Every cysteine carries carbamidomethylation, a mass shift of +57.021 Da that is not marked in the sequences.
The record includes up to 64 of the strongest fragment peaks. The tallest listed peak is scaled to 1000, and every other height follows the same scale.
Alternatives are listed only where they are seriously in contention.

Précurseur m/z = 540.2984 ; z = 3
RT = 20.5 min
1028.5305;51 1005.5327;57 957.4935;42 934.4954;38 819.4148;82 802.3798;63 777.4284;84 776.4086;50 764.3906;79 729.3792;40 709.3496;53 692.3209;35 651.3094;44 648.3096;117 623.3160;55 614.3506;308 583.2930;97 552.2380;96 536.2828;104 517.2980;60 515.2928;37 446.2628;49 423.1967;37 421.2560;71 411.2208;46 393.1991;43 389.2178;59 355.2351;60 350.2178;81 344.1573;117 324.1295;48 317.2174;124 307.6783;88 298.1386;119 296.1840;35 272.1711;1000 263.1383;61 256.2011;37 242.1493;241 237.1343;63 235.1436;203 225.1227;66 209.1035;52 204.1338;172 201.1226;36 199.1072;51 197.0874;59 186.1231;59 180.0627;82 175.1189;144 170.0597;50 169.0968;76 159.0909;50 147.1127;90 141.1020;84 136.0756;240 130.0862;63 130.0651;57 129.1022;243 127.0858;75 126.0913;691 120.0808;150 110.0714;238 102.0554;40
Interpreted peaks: E immonium 102.0554; H immonium 110.0714; K(ac)-17 immonium 126.0913; y1-18 129.1022; y1-17 130.0862; y1 147.1127; y2-18 186.1231; y2 204.1338; b2-17 225.1227; b2 242.1493; b5(2+) 296.1840; int(PAE) 298.1386; y6(2+) 307.6783; y3 317.2174; int(HAD) 324.1295; int(IVH) 350.2178; b3 355.2351; b7(2+) 389.2178; int(PAEI) 411.2208; int(IVHA) 421.2560; int(VHAD) 423.1967; y4 446.2628; y5 517.2980; y11(2+) 583.2930; y6 614.3506; y7 729.3792; b7 777.4284; y9 957.4935; b9 1005.5327; y10 1028.5305
Candidate sequences:
  AK(+42.01)IVHADIDPAEIGK (99%)
Modifications: acetylation on K2
Theoretical neutral mass: 1617.8726 Da
Error: +0.5 ppm
Share of listed intensity explained: 49%
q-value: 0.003
Source protein: Acetolactate synthase (ilvB, Q9Z567)
Position in protein: 317-331
Protein's organism: Streptomyces coelicolor
Precursor neutral mass: 1617.873 Da

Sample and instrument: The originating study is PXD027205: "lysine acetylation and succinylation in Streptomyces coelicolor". The sample analysed here came from Streptomyces coelicolor. The protein sample was treated with trypsin for digestion. MS2 spectra: HCD, acquired on Q Exactive HF-X.